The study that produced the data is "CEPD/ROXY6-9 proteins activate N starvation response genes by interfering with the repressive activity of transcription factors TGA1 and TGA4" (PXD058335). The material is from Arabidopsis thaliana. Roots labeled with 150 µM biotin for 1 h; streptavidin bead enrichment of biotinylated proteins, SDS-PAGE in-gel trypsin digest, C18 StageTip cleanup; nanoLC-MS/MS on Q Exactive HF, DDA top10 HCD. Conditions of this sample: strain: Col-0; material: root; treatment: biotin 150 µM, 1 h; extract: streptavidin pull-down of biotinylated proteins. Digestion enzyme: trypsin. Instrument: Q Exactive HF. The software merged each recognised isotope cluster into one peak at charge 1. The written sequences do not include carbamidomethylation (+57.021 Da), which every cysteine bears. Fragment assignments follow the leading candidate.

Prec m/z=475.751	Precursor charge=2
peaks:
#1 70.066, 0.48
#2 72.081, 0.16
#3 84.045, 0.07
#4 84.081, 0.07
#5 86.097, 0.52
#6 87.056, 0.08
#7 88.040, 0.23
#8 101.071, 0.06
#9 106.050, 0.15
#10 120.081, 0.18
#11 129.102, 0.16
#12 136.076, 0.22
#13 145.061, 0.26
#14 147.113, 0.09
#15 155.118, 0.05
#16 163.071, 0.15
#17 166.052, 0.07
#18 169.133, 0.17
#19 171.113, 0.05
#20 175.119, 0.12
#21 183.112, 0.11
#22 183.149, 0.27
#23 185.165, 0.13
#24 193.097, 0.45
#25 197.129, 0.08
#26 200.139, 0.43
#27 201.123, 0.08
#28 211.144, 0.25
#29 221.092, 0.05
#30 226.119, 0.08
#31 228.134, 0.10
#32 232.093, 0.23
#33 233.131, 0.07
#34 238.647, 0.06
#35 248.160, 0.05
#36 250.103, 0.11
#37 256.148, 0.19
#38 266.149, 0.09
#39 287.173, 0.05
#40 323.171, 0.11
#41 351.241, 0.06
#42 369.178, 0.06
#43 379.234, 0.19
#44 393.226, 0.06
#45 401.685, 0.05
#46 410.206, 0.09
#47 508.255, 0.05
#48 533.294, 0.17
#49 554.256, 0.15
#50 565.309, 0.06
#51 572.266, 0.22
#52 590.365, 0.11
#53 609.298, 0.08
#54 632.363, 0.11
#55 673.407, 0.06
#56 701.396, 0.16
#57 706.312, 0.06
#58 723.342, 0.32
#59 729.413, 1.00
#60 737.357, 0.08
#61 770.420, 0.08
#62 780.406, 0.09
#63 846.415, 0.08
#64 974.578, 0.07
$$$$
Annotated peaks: 86.097 immonium L/I | 70.066 immonium P | 183.149 a2 | 145.061 y2-H2O | 211.144 b2 | 88.040 y1-H2O | 232.093 y3-H2O | 572.266 y6 | 379.234 b4 | 701.396 b7 | 163.071 y2 | 106.050 y1 | 554.256 y6-H2O | 250.103 y3 | 323.171 PPQ internal | 410.206 PPQS internal | 266.149 PPA internal | 770.420 b8-H2O | 84.045 immonium Q-NH3 | 673.407 a7 | 351.241 a4 | 101.071 immonium Q
ID: LPPAPPQSGS (99%)
Mods: none
Molecular formula: C42H67N11O14
Neutral mass: 949.487 Da
Residues the ladder does not order: L1-P2, P3-A4, P5-Q7